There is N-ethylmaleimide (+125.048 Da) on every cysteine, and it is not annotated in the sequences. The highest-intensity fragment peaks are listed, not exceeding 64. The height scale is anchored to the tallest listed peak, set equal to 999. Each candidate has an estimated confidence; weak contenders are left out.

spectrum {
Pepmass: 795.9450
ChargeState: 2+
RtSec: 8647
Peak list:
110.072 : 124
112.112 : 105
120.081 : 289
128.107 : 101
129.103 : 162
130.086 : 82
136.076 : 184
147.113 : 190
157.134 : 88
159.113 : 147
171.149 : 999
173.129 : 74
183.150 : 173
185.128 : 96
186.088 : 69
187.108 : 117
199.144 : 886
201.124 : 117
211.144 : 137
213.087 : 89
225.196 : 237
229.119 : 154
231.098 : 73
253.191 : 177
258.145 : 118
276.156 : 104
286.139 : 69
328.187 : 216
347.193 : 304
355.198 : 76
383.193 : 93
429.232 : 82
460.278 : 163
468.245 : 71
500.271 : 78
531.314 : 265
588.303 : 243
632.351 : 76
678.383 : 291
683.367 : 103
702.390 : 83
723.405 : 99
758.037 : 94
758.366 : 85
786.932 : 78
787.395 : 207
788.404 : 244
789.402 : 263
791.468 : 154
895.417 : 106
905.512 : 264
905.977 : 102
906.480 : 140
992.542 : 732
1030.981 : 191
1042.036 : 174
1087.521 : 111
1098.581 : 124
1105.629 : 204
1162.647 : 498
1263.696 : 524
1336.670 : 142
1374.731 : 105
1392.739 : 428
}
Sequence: VVQ(+0.98)TGLSNLFALAEK
Posterior probability: 99%
Next best: n/a
Chemical formula: C72H119N17O23 | Calculated monoisotopic mass: 1589.8665 Da | Cleavages seen: 13 of 14 | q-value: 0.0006 | From protein: Importin subunit alpha (Pen, P52295)
Peak labels: 147.113 -> y_1, 276.156 -> y_2, 347.193 -> y_3, 460.278 -> y_4, 531.314 -> y_5, 678.383 -> y_6, 791.468 -> y_7, 905.512 -> y_8, 992.542 -> y_9, 1105.629 -> y_10, 1162.647 -> y_11, 1263.696 -> y_12, 632.351 -> y_12^2, 1392.739 -> y_13, 199.144 -> b_2, 328.187 -> b_3, 429.232 -> b_4, 129.103 -> y_1-18, 130.086 -> y_1-17, 258.145 -> y_2-18, 1374.731 -> y_13-18, 468.245 -> b_5-18, 171.149 -> a_2, 786.932 -> parent-18^2, 157.134 -> int(AL-28), 173.129 -> int(LS-28), 185.128 -> int(AL), 201.124 -> int(LS), 213.087 -> int(Q(+0.98)T-18), 229.119 -> int(VQ(+0.98)), 231.098 -> int(Q(+0.98)T), 120.081 -> imm(F)

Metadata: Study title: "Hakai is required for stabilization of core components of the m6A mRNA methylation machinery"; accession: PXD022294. The biological source of the sample is Drosophila melanogaster. Experimental condition: strain: S2R+; material: cells; silac mix: Hakai knockdown (heavy) vs lacZ control knockdown (light), forward. For digestion, trypsin was used. Run on Q Exactive Plus, fragmented with HCD.